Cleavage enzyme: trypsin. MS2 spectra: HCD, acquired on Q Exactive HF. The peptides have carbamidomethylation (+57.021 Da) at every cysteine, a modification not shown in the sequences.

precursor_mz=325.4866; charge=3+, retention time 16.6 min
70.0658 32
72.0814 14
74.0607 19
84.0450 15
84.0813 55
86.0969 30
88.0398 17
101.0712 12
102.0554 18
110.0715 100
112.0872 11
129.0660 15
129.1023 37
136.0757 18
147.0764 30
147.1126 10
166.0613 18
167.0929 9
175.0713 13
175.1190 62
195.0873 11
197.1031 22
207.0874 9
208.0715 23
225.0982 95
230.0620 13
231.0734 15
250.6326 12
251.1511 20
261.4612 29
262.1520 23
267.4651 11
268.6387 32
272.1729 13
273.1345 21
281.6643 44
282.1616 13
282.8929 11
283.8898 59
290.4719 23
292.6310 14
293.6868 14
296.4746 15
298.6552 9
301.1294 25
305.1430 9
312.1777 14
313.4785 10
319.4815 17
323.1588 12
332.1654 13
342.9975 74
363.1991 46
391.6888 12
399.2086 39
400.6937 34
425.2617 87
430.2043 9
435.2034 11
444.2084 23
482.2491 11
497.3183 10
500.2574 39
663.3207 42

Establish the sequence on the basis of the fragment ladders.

The precursor ion (m/z 325.4866, charge 3+) has a neutral mass of 973.438 Da.

Starting from water plus a proton (19.018), the y series reads from the C-terminus:
y1 175.1190: +156.1012 = R
y2 262.1520: +87.0330 = S
y3 363.1991: +101.0471 = T
y4 500.2574: +137.0583 = H
y5 663.3207: +163.0633 = Y
Last y -> MH+ (whole peptide): 311.12 = a gap, not read here

From these steps alone: <gap 311.12>YHTSR.

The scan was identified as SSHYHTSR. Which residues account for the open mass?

SSH accounts for the 311.12 gap (calc. 311.123).
The peptide's calculated mass is 973.437 Da.

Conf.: 0.99
Identified fragments: 175.1190 (y1), 262.1520 (y2), 363.1991 (y3), 500.2574 (y4), 250.6326 (y4²⁺), 663.3207 (y5), 332.1654 (y5²⁺), 400.6937 (y6²⁺), 267.4651 (y6³⁺), 444.2084 (y7²⁺), 296.4746 (y7³⁺), 175.0713 (b2), 482.2491 (y4-H2O), 323.1588 (y5-H2O²⁺), 391.6888 (y6-H2O²⁺), 435.2034 (y7-H2O²⁺), 147.0764 (a2), 319.4815 (prec-H2O³⁺), 74.0607 (immonium T), 110.0715 (immonium H), 112.0872 (immonium R-NH3), 136.0757 (immonium Y)